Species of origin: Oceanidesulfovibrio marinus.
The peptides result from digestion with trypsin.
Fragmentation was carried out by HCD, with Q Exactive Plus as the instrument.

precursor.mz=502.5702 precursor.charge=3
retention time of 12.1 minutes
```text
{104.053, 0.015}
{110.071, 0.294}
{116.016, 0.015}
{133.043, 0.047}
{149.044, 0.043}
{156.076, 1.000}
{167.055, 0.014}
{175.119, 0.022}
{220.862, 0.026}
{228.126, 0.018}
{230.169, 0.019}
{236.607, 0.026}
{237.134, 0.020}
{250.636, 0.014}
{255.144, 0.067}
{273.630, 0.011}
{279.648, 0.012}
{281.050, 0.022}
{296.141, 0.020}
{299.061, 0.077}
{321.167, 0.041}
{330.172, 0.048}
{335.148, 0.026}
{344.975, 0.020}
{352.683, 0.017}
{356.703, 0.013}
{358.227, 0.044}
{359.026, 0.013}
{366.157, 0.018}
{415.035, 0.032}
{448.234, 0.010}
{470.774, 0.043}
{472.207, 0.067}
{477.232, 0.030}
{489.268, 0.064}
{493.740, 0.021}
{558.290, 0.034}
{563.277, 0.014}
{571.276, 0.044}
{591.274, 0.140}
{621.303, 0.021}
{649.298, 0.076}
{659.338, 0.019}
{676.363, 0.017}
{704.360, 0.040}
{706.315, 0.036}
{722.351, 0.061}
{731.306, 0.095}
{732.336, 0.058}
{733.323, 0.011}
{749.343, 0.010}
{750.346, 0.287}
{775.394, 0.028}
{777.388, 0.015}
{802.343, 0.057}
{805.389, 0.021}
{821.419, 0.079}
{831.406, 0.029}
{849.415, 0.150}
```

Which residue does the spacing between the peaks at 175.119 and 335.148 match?
They sit 160.029 apart, and that matches cysteine (C) with carbamidomethylation (residue mass 160.031).

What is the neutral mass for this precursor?
Subtract 1.00728 from the m/z and multiply the result by 3: 1504.689 Da.

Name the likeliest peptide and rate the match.
(+229.16)-SC(+57.02)NLAC(+57.02)VHC(+57.02)R
Match confidence: 0.99

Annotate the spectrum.
175.119 y1 +R, 335.148 y2 +C(+57.02), 472.207 y3 +H, 236.607 y3^2, 571.276 y4 +V, 731.306 y5 +C(+57.02), 366.157 y5^2, 802.343 y6 +A, 477.232 b2 +(+229.16)-SC(+57.02), 591.274 b3 +N, 704.360 b4 +L, 775.394 b5 +A, 563.277 a3, 676.363 a4, 110.071 imm. H, 133.043 imm. C(cam), 230.169 intact tag

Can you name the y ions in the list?
y1, y2, y3, y4, y5 and y6.

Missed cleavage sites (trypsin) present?
Missed cleavages: none.